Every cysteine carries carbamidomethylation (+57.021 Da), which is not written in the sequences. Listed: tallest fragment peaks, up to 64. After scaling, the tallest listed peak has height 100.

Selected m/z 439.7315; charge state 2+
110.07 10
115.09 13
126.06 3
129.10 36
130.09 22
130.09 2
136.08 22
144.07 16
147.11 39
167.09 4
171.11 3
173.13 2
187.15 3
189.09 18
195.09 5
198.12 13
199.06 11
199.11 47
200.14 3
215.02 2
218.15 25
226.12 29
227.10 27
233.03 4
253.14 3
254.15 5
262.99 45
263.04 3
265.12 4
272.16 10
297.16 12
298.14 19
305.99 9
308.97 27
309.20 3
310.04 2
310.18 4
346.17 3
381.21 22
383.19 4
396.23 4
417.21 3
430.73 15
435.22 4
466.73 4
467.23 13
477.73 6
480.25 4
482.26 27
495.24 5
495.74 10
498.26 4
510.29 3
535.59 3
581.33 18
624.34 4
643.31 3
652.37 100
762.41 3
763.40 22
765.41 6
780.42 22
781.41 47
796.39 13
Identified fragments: y1 (147.11), y2 (218.15), y3 (381.21), y4 (482.26), y5 (581.33), y6 (652.37), y7 (781.41), b2 (227.10), b3 (298.14), b5 (498.26), y1-H2O (129.10), y1-NH3 (130.09), y2-H2O (200.14), y7-H2O (763.40), b5-H2O (480.25), b6-H2O (643.31), a2 (199.11), p-H2O^2 (430.73), int. AV (171.11), int. AVT-H2O (254.15), int. TY (265.12), int. AVT (272.16), int. AVTY (435.22), Y immonium (136.08)
Putative peptide: PQ[Deamidated]AVTYAK (confidence 0.90)
Modifications: deamidation on Q2 | Precursor mass error: -6.9 ppm | Explained intensity: 60% | From protein: Leukocyte immunoglobulin-like receptor subfamily B member 4 (LILRB4, Q8NHJ6) | Residues: 355-362 | Species: Homo sapiens | Observed mass: 877.448 Da

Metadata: Organism of origin: Homo sapiens. Tandem mass spectra were obtained by HCD.